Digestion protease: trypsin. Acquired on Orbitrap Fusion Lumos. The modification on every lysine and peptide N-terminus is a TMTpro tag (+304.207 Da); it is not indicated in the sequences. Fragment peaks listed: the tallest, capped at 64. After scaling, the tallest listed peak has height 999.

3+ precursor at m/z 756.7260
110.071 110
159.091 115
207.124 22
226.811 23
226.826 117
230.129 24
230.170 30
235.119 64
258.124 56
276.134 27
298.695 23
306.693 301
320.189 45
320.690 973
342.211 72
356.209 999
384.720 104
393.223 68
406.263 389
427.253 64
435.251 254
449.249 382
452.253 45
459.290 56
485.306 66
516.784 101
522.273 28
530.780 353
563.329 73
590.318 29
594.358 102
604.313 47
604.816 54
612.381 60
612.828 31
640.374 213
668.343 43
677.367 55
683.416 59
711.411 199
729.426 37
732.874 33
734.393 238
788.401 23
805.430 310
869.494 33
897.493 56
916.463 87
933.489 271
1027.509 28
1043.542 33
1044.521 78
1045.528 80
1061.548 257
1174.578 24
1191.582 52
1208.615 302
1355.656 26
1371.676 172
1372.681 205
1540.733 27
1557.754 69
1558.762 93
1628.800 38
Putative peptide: TPHAWYFQQAGNGIFAR [0.99]
Mods: only the fixed ones
Elemental formula: C100[13C]7H151N27[15N]2O26
Error: +0.0 ppm
Intensity explained: 81%
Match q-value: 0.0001
Peak labels: y3 = 393.223; y5 = 563.329; y6 = 677.367; y7 = 734.393; y8 = 805.430; y9 = 933.489; y10 = 1061.548; y11 = 1208.615; y11++ = 604.816; y12 = 1371.676; y13 = 1557.754; y14 = 1628.800; b1 = 406.263; b3 = 640.374; b3++ = 320.690; b4 = 711.411; b4++ = 356.209; b5 = 897.493; b5++ = 449.249; b6++ = 530.780; b7++ = 604.313; b8++ = 668.343; y8-NH3 = 788.401; y9-NH3 = 916.463; y10-NH3 = 1044.521; y11-NH3 = 1191.582; y13-NH3 = 1540.733; b2-H2O = 485.306; a3 = 612.381; a4 = 683.416; a5 = 869.494; internal-PH-CO = 207.124; internal-AW-CO = 230.129; internal-PH = 235.119; internal-AW = 258.124; internal-FQ = 276.134; imm(H) = 110.071; imm(W) = 159.091; y10-NH3 iso1 = 1045.528; y12 iso1 = 1372.681; y13 iso1 = 1558.762